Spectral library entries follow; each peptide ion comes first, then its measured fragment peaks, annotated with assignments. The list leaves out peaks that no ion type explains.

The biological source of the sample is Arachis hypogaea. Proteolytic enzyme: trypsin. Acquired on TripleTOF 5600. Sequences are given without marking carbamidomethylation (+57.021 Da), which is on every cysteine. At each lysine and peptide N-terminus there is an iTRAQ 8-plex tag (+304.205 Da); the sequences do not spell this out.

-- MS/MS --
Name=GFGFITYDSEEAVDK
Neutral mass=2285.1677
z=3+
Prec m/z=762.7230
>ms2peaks
- 136.074|79 imm(Y)
- 305.210|43 whole tag
- 362.230|15 b(1)
- 451.316|100 y(1)
- 509.305|16 b(2)
- 538.339|13 a(3)
- 566.338|61 y(2)
- 665.413|29 y(3)
- 685.398|43 a(4)
- 713.388|64 b(4)
- 826.476|52 b(5)
- 889.428|19 y(13)(2+)
- 909.510|25 b(6)-H2O
- 927.523|15 b(6)
Confidence: secure, 99%

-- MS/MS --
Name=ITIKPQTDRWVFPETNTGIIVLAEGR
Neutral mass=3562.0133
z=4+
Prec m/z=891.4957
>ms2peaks
- 175.116|20 y(1)
- 215.110|13 y(2)-NH3
- 232.137|56 y(2)
- 284.197|17 GII internal
- 361.184|17 y(3)
- 418.296|60 b(1)
- 432.225|25 y(4)
- 519.346|27 b(2)
- 528.275|15 y(5)-NH3
- 545.301|77 y(5)
- 632.426|22 b(3)
- 644.377|100 y(6)
- 757.454|37 y(7)
- 870.525|21 y(8)
- 898.501|18 b(18)(3+)
- 927.561|35 y(9)
- 1028.608|17 y(10)
- 1047.617|23 b(12)(2+)
- 1064.739|24 b(4)
- 1087.639|24 b(13)-NH3(2+)
- 1469.817|19 y(14)
- 2094.253|14 b(12)
- 2499.285|42 y(22)
Confidence: secure, 99%

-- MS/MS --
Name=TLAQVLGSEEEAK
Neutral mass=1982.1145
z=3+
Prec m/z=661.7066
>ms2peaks
- 406.268|12 b(1)
- 451.316|100 y(1)
- 519.356|27 b(2)
- 522.356|37 y(2)
- 590.388|37 b(3)
- 651.396|16 y(3)
- 718.445|97 b(4)
- 780.446|25 y(4)
- 817.520|52 b(5)
- 930.596|14 b(6)
- 1053.543|14 y(7)
- 1074.648|8 b(8)
Confidence: secure, 99%